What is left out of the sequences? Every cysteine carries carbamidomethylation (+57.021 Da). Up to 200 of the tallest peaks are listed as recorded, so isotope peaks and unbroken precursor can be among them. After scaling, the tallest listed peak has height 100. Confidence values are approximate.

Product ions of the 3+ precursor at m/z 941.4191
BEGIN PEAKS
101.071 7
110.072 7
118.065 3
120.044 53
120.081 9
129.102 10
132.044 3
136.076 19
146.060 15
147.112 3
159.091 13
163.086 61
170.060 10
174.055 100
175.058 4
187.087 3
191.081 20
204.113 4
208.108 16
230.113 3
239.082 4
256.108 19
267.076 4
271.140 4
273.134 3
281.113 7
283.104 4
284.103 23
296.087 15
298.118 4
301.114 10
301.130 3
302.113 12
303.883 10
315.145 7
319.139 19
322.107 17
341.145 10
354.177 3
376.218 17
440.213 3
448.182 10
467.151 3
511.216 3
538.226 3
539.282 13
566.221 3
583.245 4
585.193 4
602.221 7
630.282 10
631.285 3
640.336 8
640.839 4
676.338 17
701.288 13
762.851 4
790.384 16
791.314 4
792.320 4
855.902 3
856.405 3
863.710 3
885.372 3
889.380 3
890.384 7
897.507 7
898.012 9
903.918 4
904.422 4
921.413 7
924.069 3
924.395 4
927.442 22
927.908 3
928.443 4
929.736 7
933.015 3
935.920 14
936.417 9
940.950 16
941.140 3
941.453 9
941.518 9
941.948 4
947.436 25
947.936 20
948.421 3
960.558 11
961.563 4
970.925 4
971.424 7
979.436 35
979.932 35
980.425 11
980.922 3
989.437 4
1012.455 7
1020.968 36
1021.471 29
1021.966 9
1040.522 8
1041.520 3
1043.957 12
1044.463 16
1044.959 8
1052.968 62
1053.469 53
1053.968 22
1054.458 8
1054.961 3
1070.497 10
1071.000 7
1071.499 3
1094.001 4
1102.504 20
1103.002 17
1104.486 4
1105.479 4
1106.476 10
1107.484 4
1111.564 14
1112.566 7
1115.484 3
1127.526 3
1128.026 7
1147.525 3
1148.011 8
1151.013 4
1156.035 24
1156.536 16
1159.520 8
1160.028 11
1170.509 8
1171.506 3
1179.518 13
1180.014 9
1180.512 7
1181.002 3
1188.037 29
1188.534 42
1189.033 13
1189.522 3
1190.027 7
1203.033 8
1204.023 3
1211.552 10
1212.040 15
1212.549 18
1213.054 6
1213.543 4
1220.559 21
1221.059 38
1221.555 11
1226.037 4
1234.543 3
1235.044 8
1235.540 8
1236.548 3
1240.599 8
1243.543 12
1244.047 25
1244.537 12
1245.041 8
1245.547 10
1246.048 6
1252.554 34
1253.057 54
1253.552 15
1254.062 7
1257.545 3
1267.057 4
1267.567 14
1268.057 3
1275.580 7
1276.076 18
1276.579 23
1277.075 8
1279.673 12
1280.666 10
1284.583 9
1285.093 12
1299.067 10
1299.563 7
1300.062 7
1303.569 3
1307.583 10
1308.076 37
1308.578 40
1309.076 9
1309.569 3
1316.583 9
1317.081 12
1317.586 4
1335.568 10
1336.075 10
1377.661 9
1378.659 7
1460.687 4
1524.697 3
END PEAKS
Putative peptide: W[+3.9949]QEGNVFSCSVM[+15.9949]HEALHNHYTQK
How sure: 0.90
Matched intensity: 61%
Bond coverage: 20 of 22
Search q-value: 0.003
Organism: Homo sapiens
Neutral mass: 2821.235 Da
Residues whose order the peaks leave open: S10-V11, T21-Q22
Labelled peaks:
- Q immonium, 101.07
- H immonium, 110.07
- F immonium, 120.08
- y1-H2O, 129.10
- Y immonium, 136.08
- y1, 147.11
- W immonium, 159.09
- a1, 163.09
- internal TQ, 230.11
- internal GNV, 271.14
- internal EGN-H2O, 283.10
- internal EGN, 301.11
- b2-H2O, 301.13
- b2-NH3, 302.11
- b2, 319.14
- y3, 376.22
- b3, 448.18
- y4, 539.28
- b5-NH3, 602.22
- y5, 676.34
- b6-NH3, 701.29
- y12++, 762.85
- y6, 790.38
- y14++, 855.90
- y14++ M+1, 856.41
- y15-CH4SO++, 903.92
- y15-CH4SO++ M+1, 904.42
- y7, 927.44
- y7 M+1, 928.44
- y15++, 935.92
- y15++ M+1, 936.42
- y16-CH4SO++, 947.44
- y16-CH4SO++ M+1, 947.94
- y16-NH3++, 970.93
- y16-NH3++ M+1, 971.42
- y16++, 979.44
- y16++ M+1, 979.93
- y16++ M+2, 980.43
- y16++ M+3, 980.92
- y17-CH4SO++, 1020.97
- y17-CH4SO++ M+1, 1021.47
- y17-CH4SO++ M+2, 1021.97
- y8, 1040.52
- y8 M+1, 1041.52
- y17-H2O++, 1043.96
- y17-H2O++ M+1, 1044.46
- y17-H2O++ M+2, 1044.96
- y17++, 1052.97
- y17++ M+1, 1053.47
- y17++ M+2, 1053.97
- y18-CH4SO++, 1070.50
- y18-CH4SO++ M+1, 1071.00
- y18-CH4SO++ M+2, 1071.50
- y18-NH3++, 1094.00
- y18++, 1102.50
- y18++ M+1, 1103.00
- y9, 1111.56
- y9 M+1, 1112.57
- y19-CH4SO++, 1127.53
- y19-CH4SO++ M+1, 1128.03
- y19-NH3++, 1151.01
- y20-CH4SO++, 1156.04
- y20-CH4SO++ M+1, 1156.54
- y19++, 1159.52
- y19++ M+1, 1160.03
- y20-NH3++, 1179.52
- y20-NH3++ M+1, 1180.01
- y20-NH3++ M+2, 1180.51
- y20++, 1188.04
- y20++ M+1, 1188.53
- y20++ M+2, 1189.03
- y21-CH4SO++, 1220.56
- y21-CH4SO++ M+1, 1221.06
- y21-CH4SO++ M+2, 1221.56
- y10, 1240.60
- y21-H2O++, 1243.54
- y21-NH3++, 1244.05
- y21++, 1252.55
- y21++ M+1, 1253.06
- y21++ M+2, 1253.55
- y21++ M+3, 1254.06
- y22-CH4SO++, 1284.58
- y22-CH4SO++ M+1, 1285.09
- y22-H2O++, 1307.58
- y22-NH3++, 1308.08
- y22-NH3++ M+1, 1308.58
- y22-NH3++ M+2, 1309.08
- y22-NH3++ M+3, 1309.57
- y22++, 1316.58
- y22++ M+1, 1317.08
- y22++ M+2, 1317.59
- y11, 1377.66
- y11 M+1, 1378.66
- y12, 1524.70

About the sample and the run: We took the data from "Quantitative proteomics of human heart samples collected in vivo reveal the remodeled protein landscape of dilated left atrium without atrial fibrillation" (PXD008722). Sample from Homo sapiens. Conditions of this sample: material: right atrium biopsy; clinical group: mitral valve regurgitation; fraction: 5. The peptides result from digestion with trypsin. Instrument and fragmentation method: Q Exactive, HCD.